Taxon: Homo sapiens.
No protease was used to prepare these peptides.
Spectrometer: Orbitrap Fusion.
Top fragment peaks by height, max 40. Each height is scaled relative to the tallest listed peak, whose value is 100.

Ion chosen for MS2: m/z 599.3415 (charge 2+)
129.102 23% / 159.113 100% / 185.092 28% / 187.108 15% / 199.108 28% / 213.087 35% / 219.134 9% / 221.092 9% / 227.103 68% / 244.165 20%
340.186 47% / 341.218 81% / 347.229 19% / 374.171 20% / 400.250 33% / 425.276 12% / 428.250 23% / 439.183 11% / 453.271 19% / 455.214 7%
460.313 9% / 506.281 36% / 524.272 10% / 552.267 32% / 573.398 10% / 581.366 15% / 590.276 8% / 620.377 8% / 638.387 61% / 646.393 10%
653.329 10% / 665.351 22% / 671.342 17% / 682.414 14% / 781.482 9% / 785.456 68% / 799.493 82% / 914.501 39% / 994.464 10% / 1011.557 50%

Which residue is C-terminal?
That is valine (V).

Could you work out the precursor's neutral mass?
Subtract 1.00728 from the m/z and multiply the result by 2: 1196.668 Da.

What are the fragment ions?
219.13  y2 +TV
347.23  y3 +K
460.31  y4 +I
573.40  y5 +L
799.49  y7 +PE
400.25  y7 2+
187.11  b2 +SV
781.48  y7-H2O
159.11  a2
340.19  int. PEL
439.18  int. PDPE
453.27  int. PELI
455.21  int. DPEL
552.27  int. PDPEL
581.37  int. PELIK
665.35  int. PDPELI
682.41  int. PELIKT

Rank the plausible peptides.
SVPDPELIKTV
Reliability: near certain
Other candidates: none close
Likely interfering peptide: SVPEFPLSPPK/2 at m/z 599.33, with y2 244.17, y3 341.22, y4 428.25, y6 638.39, y7 785.46, y8 914.50, y9 1011.56